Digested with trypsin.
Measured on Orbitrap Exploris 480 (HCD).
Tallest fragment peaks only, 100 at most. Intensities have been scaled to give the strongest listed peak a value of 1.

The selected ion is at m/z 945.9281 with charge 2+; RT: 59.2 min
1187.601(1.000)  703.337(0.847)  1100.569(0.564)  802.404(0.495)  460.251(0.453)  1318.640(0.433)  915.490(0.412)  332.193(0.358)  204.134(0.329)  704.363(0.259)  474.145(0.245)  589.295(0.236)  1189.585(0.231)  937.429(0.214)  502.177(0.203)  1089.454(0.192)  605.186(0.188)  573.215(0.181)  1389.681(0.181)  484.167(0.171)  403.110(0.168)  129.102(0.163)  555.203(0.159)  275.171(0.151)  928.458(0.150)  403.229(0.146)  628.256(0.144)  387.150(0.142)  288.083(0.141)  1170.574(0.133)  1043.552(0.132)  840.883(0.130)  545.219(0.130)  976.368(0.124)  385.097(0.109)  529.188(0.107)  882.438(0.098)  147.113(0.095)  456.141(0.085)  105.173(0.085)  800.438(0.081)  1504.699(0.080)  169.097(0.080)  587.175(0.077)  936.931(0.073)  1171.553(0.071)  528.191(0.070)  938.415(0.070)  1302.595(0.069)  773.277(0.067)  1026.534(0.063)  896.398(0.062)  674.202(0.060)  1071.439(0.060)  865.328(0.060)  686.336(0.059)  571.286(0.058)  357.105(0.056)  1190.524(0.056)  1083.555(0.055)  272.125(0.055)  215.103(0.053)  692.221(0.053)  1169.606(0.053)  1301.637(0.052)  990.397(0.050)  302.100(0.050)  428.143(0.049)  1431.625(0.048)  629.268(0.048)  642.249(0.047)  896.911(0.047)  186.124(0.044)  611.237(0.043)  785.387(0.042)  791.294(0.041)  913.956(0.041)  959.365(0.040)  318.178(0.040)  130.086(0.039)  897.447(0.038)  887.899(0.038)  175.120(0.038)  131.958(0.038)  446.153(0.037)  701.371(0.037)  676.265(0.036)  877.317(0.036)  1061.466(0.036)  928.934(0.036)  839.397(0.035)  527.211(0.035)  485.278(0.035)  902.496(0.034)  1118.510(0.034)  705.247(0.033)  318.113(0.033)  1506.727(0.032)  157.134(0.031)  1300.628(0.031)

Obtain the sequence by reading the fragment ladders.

The precursor has m/z 945.9281 and charge 2+, which gives a neutral mass of 1889.842 Da.

The y-ion series, read from the C-terminus, with a start of 19.018 (water plus a proton):
y1 147.113: +128.095 = K
y2 204.134: +57.021 = G
y3 275.171: +71.037 = A
y4 332.193: +57.022 = G
y5 403.229: +71.036 = A
y6 460.251: +57.022 = G
y7 589.295: +129.044 = E
y8 703.337: +114.042 = N
y9 802.404: +99.067 = V
y10 915.490: +113.086 = L/I
y11 1043.552: +128.062 = Q
y12 1100.569: +57.017 = G
y13 1187.601: +87.032 = S
y14 1318.640: +131.039 = M
y15 1389.681: +71.041 = A
y16 1504.699: +115.018 = D
From: last y ion; to: whole peptide (MH+); difference: 386.15 = a gap, not read here

b series, N-terminal residue first, counted from a proton (1.007):
b2 215.103: +214.096 = perhaps D + V (order unknown)
b3 272.125: +57.022 = G
b4 387.150: +115.025 = D
b5 502.177: +115.027 = D
b6 573.215: +71.038 = A
b8 791.294: +218.079 = perhaps A + M(+15.99), or M + S (order unknown)
b10 976.368: +185.074 = perhaps A + N, or G + Q (order unknown)
b11 1089.454: +113.086 = L/I

That gives [214.096 Da]GDDAMSGQLVNEGAGAGK; these steps do not settle the rest. Any L could be I.

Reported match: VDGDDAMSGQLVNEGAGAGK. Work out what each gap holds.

The gap of 214.096 is VD, calculated 214.095.
Its calculated mass is 1889.843 Da, and the precursor gives 1889.842.

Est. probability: 99%
Matched peaks: 129.102 (y1-H2O); 130.086 (y1-NH3); 147.113 (y1); 186.124 (y2-H2O); 204.134 (y2); 215.103 (b2); 272.125 (b3); 275.171 (y3); 288.083 (internal DGD); 302.100 (internal DDA); 318.113 (internal DAM); 332.193 (y4); 387.150 (b4); 403.110 (internal DGDD); 403.229 (y5); 460.251 (y6); 484.167 (b5-H2O); 502.177 (b5); 545.219 (a6); 555.203 (b6-H2O); 571.286 (y7-H2O); 573.215 (b6); 589.295 (y7); 686.336 (y15-H2O²⁺); 703.337 (y8); 773.277 (b8-H2O); 791.294 (b8); 802.404 (y9); 896.398 (y19²⁺); 915.490 (y10); 936.931 (precursor-H2O²⁺); 976.368 (b10); 1043.552 (y11); 1071.439 (b11-H2O); 1089.454 (b11); 1100.569 (y12); 1170.574 (y13-NH3); 1187.601 (y13); 1300.628 (y14-H2O); 1318.640 (y14); 1389.681 (y15); 1504.699 (y16)